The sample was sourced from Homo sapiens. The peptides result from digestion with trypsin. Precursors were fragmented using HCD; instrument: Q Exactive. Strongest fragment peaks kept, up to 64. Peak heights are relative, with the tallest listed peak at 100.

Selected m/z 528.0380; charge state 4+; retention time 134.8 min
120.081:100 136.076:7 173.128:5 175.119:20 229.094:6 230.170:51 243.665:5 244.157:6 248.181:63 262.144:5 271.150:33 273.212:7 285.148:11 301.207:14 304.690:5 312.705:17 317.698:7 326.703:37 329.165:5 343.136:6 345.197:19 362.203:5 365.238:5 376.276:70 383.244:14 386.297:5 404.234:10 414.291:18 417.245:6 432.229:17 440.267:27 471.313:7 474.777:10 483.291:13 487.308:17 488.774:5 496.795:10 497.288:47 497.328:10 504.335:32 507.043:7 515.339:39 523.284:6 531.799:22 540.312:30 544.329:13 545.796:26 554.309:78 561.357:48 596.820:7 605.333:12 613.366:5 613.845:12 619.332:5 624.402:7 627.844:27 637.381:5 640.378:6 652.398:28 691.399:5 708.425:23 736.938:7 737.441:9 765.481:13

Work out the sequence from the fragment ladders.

With m/z 528.0380 and charge 4+, the precursor has a neutral mass of 2108.123 Da.

The y ladder begins at 19.018 (water plus a proton) and is read from the C-terminus:
y1 376.276: +357.258 = K(+229.16)
y2 504.335: +128.059 = Q
y3 561.357: +57.022 = G
y4 708.425: +147.068 = F
Mass difference, last y ion to MH+: 1400.71 = a gap (residues unknown)

The b series goes from the N-terminus, and its starting value is a proton (1.007):
b1 301.207: +300.200 = A with the terminal +229.16
b2 414.291: +113.084 = L/I
b3 515.339: +101.048 = T
b4 652.398: +137.059 = H
b5 765.481: +113.083 = L/I

Joining the ladders at b 765.481 and y 708.425: 636.23 = a gap (residues unknown)

These steps get as far as [TMT6plex]-ALTHL{636.23}FGQK[TMT6plex], leaving the gaps open. Any L could be I.

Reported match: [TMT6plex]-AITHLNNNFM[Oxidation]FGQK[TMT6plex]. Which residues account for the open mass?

- NNNFM[Oxidation]: calculated 636.233, observed 636.23
Its calculated mass is 2108.124 Da, and the precursor gives 2108.123.

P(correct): 99%
Assigned peaks: 120.08 is Imm-F; 229.09 is internal-NN; 230.17 is intact tag; 244.16 is y2-NH3 2+; 273.21 is a1; 301.21 is b1; 317.70 is b4-H2O 2+; 326.70 is b4 2+; 343.14 is internal-NNN; 376.28 is y1; 383.24 is b5 2+; 386.30 is a2; 414.29 is b2; 440.27 is b6 2+; 487.31 is y2-NH3; 488.77 is b7-NH3 2+; 497.29 is b7 2+; 497.33 is b3-H2O; 504.34 is y2; 515.34 is b3; 544.33 is y3-NH3; 545.80 is b8-NH3 2+; 554.31 is b8 2+; 561.36 is y3; 619.33 is b9-NH3 2+; 624.40 is a4; 627.84 is b9 2+; 652.40 is b4; 691.40 is y4-NH3; 708.43 is y4; 765.48 is b5